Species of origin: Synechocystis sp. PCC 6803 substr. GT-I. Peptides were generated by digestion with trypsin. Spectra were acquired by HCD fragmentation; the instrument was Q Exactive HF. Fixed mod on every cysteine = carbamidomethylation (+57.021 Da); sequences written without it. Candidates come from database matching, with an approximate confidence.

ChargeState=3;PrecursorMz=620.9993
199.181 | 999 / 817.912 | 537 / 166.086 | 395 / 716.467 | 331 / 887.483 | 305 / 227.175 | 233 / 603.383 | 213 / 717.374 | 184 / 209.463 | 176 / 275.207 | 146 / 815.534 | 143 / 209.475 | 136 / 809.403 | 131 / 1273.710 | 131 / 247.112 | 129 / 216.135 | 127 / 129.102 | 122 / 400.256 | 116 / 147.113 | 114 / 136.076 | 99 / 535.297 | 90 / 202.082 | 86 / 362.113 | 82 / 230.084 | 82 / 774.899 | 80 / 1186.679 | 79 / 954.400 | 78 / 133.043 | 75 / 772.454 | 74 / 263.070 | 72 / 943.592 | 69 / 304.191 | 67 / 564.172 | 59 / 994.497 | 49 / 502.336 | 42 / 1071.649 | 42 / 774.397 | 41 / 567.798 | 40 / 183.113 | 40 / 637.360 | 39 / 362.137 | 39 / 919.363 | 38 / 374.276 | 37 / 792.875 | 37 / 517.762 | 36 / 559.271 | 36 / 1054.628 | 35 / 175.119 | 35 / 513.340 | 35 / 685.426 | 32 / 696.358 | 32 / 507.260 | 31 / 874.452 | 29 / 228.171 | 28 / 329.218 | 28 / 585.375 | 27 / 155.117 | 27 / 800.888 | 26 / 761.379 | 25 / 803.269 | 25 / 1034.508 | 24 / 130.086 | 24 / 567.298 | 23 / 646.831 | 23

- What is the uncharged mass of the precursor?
  1859.976 Da. Working: subtract the proton mass 1.00728 from the m/z, then multiply by 3.

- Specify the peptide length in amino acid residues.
  Residue count: 16.

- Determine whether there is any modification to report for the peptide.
  No.

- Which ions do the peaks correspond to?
  129.102 → y1-H2O
130.086 → y1-NH3
133.043 → immonium C(cam)
147.113 → y1
199.181 → a2
202.082 → int SN
227.175 → b2
228.171 → int VK
275.207 → y2
362.113 → int SNC
374.276 → y3
502.336 → y4
585.375 → y5-H2O
603.383 → y5
637.360 → y11++
716.467 → y6
717.374 → y12++
774.397 → y13++
809.403 → y14-NH3++
815.534 → y7
817.912 → y14++
874.452 → y15++
943.592 → y8
1054.628 → y9-NH3
1071.649 → y9
1186.679 → y10
1273.710 → y11

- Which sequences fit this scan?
  LISNCSDQQVLTQVKK (prob. 0.99)

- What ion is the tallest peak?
  m/z 199.181 is due to a2, that is, the first 2 residues (LI), charge 1+, minus CO.

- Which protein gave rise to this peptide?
  CRISPR type III-associated protein domain-containing protein (sll7085, Q6ZEB3), residues 188 to 203.

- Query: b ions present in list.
  b2.